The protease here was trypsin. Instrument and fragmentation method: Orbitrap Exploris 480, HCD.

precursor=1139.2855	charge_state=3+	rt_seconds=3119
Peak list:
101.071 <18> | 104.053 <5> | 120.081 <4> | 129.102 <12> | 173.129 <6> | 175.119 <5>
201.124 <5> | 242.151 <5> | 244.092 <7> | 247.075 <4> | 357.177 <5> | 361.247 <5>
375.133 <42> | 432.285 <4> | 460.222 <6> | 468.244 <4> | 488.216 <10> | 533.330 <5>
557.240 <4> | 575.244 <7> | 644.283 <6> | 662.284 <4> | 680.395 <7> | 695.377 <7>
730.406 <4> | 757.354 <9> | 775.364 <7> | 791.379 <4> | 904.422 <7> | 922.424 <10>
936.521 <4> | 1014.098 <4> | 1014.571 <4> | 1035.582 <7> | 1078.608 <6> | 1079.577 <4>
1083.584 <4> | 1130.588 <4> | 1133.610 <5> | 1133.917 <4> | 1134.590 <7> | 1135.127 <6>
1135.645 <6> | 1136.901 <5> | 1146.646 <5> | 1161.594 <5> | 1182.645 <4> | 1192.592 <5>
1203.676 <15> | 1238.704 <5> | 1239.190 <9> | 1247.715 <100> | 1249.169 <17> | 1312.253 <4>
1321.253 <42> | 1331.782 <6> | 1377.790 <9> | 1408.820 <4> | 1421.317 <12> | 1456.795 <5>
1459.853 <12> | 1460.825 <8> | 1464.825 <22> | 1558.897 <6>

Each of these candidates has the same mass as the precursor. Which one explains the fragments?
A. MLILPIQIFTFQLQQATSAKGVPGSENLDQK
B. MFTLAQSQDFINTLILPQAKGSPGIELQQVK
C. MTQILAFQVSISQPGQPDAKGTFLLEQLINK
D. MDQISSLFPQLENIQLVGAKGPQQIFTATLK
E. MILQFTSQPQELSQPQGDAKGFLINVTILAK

Chosen: D (MDQISSLFPQLENIQLVGAKGPQQIFTATLK). The counts of b and y ions that match are 1 for A, 0 for B, 1 for C, 24 for D and 0 for E.

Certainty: near certain, 99%
Identified fragments:
- y3, 361.247
- y4, 432.285
- y5, 533.330
- y6, 680.395
- y10, 1146.646
- y11, 1203.676
- y12, 1331.782
- y14, 1459.853
- y14++, 730.406
- y15, 1558.897
- y19++, 1014.098
- y20++, 1078.608
- y23++, 1247.715
- y24++, 1321.253
- y25++, 1377.790
- y26++, 1421.317
- y27++, 1464.825
- y28+++, 1014.571
- b2, 247.075
- b3, 375.133
- b4, 488.216
- b5, 575.244
- b6, 662.284
- b7, 775.364
- b8, 922.424
- y1-H2O, 129.102
- y23-H2O++, 1238.704
- y23-NH3++, 1239.190
- y24-H2O++, 1312.253
- b5-H2O, 557.240
- b6-H2O, 644.283
- b7-H2O, 757.354
- b8-H2O, 904.422
- a4, 460.222
- parent-NH3+++, 1133.610
- internal IS-CO, 173.129
- internal IS, 201.124
- internal QI, 242.151
- internal DQ, 244.092
- internal DQI, 357.177
- internal PQLE, 468.244
- internal PQLENI, 695.377
- immonium Q, 101.071
- immonium M, 104.053
- immonium F, 120.081